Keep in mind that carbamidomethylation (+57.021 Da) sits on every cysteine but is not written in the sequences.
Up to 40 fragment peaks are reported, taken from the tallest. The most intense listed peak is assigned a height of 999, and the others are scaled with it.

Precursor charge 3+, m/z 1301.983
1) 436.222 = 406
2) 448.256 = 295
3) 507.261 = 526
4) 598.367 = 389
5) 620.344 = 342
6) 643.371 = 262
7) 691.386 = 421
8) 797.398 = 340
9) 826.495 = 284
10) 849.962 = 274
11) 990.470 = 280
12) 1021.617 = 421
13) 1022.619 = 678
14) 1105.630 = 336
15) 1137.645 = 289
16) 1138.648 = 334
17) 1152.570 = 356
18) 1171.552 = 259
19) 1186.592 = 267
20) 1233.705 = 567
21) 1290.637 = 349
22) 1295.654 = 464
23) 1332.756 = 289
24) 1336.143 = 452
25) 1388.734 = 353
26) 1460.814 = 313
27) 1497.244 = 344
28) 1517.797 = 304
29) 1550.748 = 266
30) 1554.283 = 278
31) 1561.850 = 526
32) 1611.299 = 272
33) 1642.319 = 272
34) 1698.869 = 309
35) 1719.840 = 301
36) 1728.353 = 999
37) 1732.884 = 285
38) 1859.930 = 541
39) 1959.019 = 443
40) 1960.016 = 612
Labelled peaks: 436.222: y4, 507.261: y5 +A, 620.344: y6 +L, 691.386: y7 +A, 1105.630: y11, 1233.705: y12 +Q, 1332.756: y13 +V, 1460.814: y14 +Q, 1561.850: y15 +T, 849.962: y16^2 +H, 1497.244: y27^2, 1611.299: y29^2 +DI, 1728.353: y31^2 +PH, 448.256: b4, 797.398: b7 +PHD, 1186.592: b10 +IFE, 1171.552: b20^2, 1642.319: b29^2, 1698.869: b30^2 +L, 1719.840: y31-NH3^2, 1295.654: precursor-H2O^3
Top candidate: YGVKPHDIFEANDLFENTNHTQVQSTLLALASMAK selected as M+1
Confidence: 90%
Modifications: none | Elemental formula: C173H268N46O55S | Calculated mass: 3901.9309 Da | Explained intensity: 53% | Bond coverage: 15 of 34 | Organism: Homo sapiens | Precursor neutral mass: 3902.927 Da (M+1 peak) | Residues whose order the peaks leave open: Y1-K4, P5-H6, F9-E10, A11-N19, S25-L28, S32-K35

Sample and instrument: Source organism: Homo sapiens. Experimental condition: material: lung tissue; clinical group: adjacent non-malignant lung tissue; method: nanoLC-MS/MS, Q Exactive Plus, data-dependent, label-free. Proteins were subjected to digestion with trypsin. Which fragmentation method? HCD.